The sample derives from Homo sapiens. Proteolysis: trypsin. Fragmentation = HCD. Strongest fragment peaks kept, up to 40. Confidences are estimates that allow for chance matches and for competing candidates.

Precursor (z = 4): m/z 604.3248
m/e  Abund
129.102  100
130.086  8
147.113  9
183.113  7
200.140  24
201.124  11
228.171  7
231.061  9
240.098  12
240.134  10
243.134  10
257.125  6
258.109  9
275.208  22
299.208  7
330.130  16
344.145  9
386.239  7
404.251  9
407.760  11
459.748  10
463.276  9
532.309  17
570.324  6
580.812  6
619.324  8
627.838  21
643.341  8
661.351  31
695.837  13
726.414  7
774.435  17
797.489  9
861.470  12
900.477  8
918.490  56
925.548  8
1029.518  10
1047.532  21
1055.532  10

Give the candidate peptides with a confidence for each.
1. AKVKLEQQVDDLEGSLEQEKK (confident)

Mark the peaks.
147.113 [y1] | 275.208 [y2] | 404.251 [y3] | 532.309 [y4] | 661.351 [y5] | 774.435 [y6] | 861.470 [y7] | 918.490 [y8] | 459.748 [y8²⁺] | 1047.532 [y9] | 580.812 [y10²⁺] | 695.837 [y12²⁺] | 200.140 [b2] | 299.208 [b3] | 797.489 [b7] | 925.548 [b8] | 463.276 [b8²⁺] | 570.324 [b10²⁺] | 627.838 [b11²⁺] | 129.102 [y1-H2O] | 130.086 [y1-NH3] | 386.239 [y3-H2O] | 643.341 [y5-H2O] | 900.477 [y8-H2O] | 1029.518 [y9-H2O] | 183.113 [b2-NH3] | 619.324 [b11-NH3²⁺] | 201.124 [int. SL] | 228.171 [int. KV] | 231.061 [int. DD] | 240.098 [int. EQ-H2O] | 243.134 [int. LE] | 257.125 [int. QQ] | 258.109 [int. EQ] | 330.130 [int. VDD] | 344.145 [int. DDL]

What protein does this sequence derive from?
Myosin-7 (MYH7, P12883), residues 1023 to 1043.

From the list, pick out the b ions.
b2, b3, b7, b8, b10 and b11.

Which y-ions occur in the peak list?
y1, y2, y3, y4, y5, y6, y7, y8, y9, y10 and y12.